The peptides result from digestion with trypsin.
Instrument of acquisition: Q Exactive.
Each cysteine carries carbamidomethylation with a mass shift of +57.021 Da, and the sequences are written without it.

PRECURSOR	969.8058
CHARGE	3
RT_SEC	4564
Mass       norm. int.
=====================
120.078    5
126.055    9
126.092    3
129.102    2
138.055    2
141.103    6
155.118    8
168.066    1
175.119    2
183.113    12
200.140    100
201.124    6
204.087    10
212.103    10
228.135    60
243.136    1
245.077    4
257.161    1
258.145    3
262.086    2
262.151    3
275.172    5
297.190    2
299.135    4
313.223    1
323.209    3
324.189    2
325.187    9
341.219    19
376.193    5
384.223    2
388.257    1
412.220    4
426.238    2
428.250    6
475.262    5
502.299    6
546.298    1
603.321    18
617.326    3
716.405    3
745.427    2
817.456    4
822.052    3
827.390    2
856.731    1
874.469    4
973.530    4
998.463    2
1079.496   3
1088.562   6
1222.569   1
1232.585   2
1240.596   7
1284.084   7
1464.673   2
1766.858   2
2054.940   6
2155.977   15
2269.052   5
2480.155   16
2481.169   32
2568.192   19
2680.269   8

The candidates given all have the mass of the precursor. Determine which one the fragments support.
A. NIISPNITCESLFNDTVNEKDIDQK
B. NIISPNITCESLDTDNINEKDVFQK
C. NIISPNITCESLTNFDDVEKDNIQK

Pick C, NIISPNITCESLTNFDDVEKDNIQK.

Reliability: 99%
Peak annotations: 275.172 is y2, 388.257 is y3, 502.299 is y4, 617.326 is y5, 745.427 is y6, 874.469 is y7, 973.530 is y8, 1088.562 is y9, 1464.673 is y12, 2054.940 is y17, 2155.977 is y18, 2269.052 is y19, 2480.155 is y21, 1240.596 is y21²⁺, 1284.084 is y22²⁺, 2680.269 is y23, 228.135 is b2, 341.219 is b3, 428.250 is b4, 129.102 is y1-H2O, 257.161 is y2-H2O, 258.145 is y2-NH3, 243.136 is y4-NH3²⁺, 323.209 is b3-H2O, 324.189 is b3-NH3, 200.140 is a2, 313.223 is a3, 183.113 is int IS-H2O, 201.124 is int IS, 212.103 is int PN, 262.086 is int TC, 299.135 is int SPN, 325.187 is int PNI, 412.220 is int ISPN, 426.238 is int PNIT, 120.078 is F immonium, 2481.169 is y21 iso1